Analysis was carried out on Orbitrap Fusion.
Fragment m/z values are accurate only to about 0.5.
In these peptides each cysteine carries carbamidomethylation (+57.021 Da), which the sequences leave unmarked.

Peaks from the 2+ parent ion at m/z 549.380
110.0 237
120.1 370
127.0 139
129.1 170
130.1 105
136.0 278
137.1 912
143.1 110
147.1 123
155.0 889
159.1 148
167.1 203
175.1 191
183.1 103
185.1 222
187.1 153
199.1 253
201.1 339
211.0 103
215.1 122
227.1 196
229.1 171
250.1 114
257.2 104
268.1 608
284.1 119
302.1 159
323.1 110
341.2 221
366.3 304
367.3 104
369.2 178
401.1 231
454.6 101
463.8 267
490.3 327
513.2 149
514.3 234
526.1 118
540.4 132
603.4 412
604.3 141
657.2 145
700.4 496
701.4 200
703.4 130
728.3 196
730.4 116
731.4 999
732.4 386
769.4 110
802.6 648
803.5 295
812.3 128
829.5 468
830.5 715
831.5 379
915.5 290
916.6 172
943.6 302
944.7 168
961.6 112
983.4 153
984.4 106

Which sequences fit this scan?
R[Label:13C(6)15N(4)]PLLLQVLK[Label:13C(6)15N(2)] [99%]

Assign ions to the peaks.
| m/z | ion |
|---|---|
| 137.1 | y1-H2O |
| 155.0 | y1 |
| 250.1 | y2-H2O |
| 268.1 | y2 |
| 366.3 | b6++ |
| 490.3 | b4 |
| 540.4 | parent-H2O++ |
| 603.4 | b5 |
| 604.3 | b5 isotope |
| 731.4 | b6 |
| 732.4 | b6 isotope |
| 830.5 | b7 |
| 831.5 | b7 isotope |
| 943.6 | b8 |
| 944.7 | b8 isotope |